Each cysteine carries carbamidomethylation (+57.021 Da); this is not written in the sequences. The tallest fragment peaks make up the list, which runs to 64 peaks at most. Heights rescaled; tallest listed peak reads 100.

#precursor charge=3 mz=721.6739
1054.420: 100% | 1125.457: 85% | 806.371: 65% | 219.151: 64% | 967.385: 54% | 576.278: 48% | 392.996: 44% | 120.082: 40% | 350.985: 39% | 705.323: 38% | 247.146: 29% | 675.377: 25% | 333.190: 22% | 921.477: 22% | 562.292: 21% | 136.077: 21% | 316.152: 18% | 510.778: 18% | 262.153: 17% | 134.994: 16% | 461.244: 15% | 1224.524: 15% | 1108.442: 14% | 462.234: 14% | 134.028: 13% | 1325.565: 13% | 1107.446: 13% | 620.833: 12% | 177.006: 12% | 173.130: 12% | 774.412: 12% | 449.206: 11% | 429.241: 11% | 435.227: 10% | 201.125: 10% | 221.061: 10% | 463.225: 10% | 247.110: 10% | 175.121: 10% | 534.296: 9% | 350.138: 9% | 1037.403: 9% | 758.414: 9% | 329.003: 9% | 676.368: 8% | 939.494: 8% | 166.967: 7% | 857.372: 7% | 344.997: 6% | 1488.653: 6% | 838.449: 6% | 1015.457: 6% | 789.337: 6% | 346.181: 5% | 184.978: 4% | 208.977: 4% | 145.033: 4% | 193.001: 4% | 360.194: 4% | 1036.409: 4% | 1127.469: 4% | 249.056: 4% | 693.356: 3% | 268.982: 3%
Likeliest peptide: VFSDIIYTVASCTEN(+0.98)EASR, 99%
Chemical formula: C92H143N23O35S
Calculated monoisotopic mass: 2161.9838 Da
Explained intensity: 60%
Protein match: THO complex subunit 2 (THOC2, Q8NI27)
Protein's organism: Homo sapiens
Residues whose order the peaks leave open: V1-F2, S3-D4, C12-N15
Ion assignments: 1054.42 = y(9) | 1125.46 = y(10) | 219.15 = a(2) | 967.39 = y(8) | 120.08 = imm. F | 247.15 = b(2) | 675.38 = b(6) | 333.19 = y(3) | 921.48 = b(8)-H2O | 562.29 = b(5) | 136.08 = imm. Y | 316.15 = internal-SDI | 262.15 = y(2) | 1224.52 = y(11) | 1108.44 = y(10)-H2O+i | 462.23 = y(4) | 1325.57 = y(12) | 1107.45 = y(10)-H2O | 173.13 = internal-TV-CO | 449.21 = b(4) | 435.23 = internal-YTVA | 201.13 = internal-TV | 463.23 = internal-FSDI | 175.12 = y(1) | 534.30 = a(5) | 350.14 = internal-FSD | 939.49 = b(8) | 838.45 = b(7) | 789.34 = y(7)-H2O | 1036.41 = y(9)-H2O

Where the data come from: Sampled organism(s): Homo sapiens. Cleavage enzyme: trypsin. Ion dissociation was performed by HCD.